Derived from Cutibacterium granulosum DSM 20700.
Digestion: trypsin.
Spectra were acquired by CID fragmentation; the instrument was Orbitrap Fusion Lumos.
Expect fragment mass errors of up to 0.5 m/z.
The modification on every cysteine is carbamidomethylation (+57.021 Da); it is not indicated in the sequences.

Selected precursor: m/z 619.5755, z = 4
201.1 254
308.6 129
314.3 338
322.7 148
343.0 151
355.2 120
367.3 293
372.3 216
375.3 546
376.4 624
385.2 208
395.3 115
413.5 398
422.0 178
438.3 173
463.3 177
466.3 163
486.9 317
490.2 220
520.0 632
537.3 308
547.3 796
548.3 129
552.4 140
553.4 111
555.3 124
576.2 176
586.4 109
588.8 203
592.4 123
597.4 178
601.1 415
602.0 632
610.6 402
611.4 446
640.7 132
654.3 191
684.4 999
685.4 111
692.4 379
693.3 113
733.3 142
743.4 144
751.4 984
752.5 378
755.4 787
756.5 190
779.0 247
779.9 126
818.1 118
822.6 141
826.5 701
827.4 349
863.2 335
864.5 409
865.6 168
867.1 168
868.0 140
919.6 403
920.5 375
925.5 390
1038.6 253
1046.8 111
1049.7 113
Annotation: y3 +AHK 355.2 | y5 +EI 597.4 | y6 +G 654.3 | y7 +P 751.4 | y7^2+ 376.4 | y8 +A 822.6 | y9 +P 919.6 | y16^2+ 867.1 | y17^3+ +V 611.4 | b6^2+ 322.7 | b7 +V 743.4 | b7^2+ 372.3 | b8^2+ +V 422.0 | b14^2+ 779.0 | b14^3+ 520.0 | b16^2+ +PA 863.2 | y7-H2O 733.3 | b5-NH3 490.2 | y7 iso1 752.5
Proposed peptide: GRPPVHVVYGHPMEPAPGEIAHK (fairly high, 90%)
Chemical formula: C112H171N33O29S
Precursor error: +3.5 ppm
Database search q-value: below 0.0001
Protein's organism: Cutibacterium granulosum
Order not fixed by the main ion series: G1-H6, Y9-E14, E19-I20, A21-K23